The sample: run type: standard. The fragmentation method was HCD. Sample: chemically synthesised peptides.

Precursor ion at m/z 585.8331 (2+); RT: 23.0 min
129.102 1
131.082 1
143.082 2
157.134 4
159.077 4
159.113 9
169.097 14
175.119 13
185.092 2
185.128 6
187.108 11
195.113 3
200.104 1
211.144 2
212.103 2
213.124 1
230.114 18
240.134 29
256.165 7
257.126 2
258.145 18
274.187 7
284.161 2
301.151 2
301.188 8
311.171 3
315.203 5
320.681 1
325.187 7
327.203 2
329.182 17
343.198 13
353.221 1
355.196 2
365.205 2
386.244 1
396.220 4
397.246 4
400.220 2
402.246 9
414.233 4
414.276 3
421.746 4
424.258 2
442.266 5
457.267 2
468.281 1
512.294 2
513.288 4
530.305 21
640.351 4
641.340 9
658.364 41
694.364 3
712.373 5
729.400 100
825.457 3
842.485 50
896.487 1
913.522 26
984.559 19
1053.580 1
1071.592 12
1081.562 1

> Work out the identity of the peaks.
131.082 = SA-CO internal; 143.082 = AA internal; 157.134 = AL-CO internal; 159.077 = SA internal; 159.113 = a_2; 169.097 = b_2-H2O; 175.119 = y_1; 185.128 = AL internal; 187.108 = b_2; 200.104 = AQ internal; 212.103 = SAA-H2O internal; 230.114 = SAA internal; 240.134 = b_3-H2O; 256.165 = AAL internal; 257.126 = QQ internal; 258.145 = b_3; 274.187 = y_2; 301.188 = a_4; 311.171 = b_4-H2O; 327.203 = AALA internal; 329.182 = b_4; 343.198 = SAAL internal; 365.205 = y_6^2+; 402.246 = y_3; 421.746 = y_7^2+; 424.258 = b_5-H2O; 442.266 = b_5; 457.267 = y_8^2+; 512.294 = y_4-H2O; 530.305 = y_4; 641.340 = y_5-NH3; 658.364 = y_5; 712.373 = y_6-NH3; 729.400 = y_6; 825.457 = y_7-NH3; 842.485 = y_7; 896.487 = y_8-NH3; 913.522 = y_8; 984.559 = y_9; 1053.580 = y_10-H2O; 1071.592 = y_10

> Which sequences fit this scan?
1) VSAALAQQQVR - 99%

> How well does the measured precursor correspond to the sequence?
Referenced to the computed m/z of 585.8331, the error is 0.0 ppm.

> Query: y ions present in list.
y1, y2, y3, y4, y5, y6, y7, y8, y9 and y10.